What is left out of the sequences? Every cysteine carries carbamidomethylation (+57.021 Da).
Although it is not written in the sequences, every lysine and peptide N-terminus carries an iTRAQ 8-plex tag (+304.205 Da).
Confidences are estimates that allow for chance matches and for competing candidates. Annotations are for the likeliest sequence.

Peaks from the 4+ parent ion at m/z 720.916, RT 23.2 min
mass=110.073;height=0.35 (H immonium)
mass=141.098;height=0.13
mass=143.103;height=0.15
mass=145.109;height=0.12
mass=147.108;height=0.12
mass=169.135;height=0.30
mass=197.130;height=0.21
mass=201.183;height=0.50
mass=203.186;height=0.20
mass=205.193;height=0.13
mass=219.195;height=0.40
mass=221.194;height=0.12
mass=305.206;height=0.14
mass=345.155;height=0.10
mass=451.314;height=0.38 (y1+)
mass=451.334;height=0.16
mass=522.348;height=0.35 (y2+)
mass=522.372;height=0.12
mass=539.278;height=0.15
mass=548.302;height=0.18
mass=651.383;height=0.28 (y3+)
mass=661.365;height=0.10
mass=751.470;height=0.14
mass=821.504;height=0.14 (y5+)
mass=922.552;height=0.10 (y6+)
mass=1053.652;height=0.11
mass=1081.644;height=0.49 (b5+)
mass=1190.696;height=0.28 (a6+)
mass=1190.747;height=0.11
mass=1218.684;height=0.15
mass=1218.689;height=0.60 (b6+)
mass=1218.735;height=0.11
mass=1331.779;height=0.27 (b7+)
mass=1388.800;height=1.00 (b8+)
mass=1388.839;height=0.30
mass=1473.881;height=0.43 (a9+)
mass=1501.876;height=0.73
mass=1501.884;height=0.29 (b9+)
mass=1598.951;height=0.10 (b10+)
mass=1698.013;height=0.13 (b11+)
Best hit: KGGTEHLGLPVFNTVAEAK [very strong, 99%]
Mods: only the fixed ones
Share of listed intensity explained: 51%
Bond coverage: 12 of 18
Observed mass: 2879.635 Da
Residues the ladder does not order: K1-E5, F12-N13, V15-A16

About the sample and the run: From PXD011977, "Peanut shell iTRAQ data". The sample is from Arachis hypogaea. Conditions of this sample: run type: fraction series; material: shell; extract: high-pH reversed-phase peptide fraction; itraq channels: mixed treatment conditions. For digestion, trypsin was used. Acquisition instrument: TripleTOF 5600.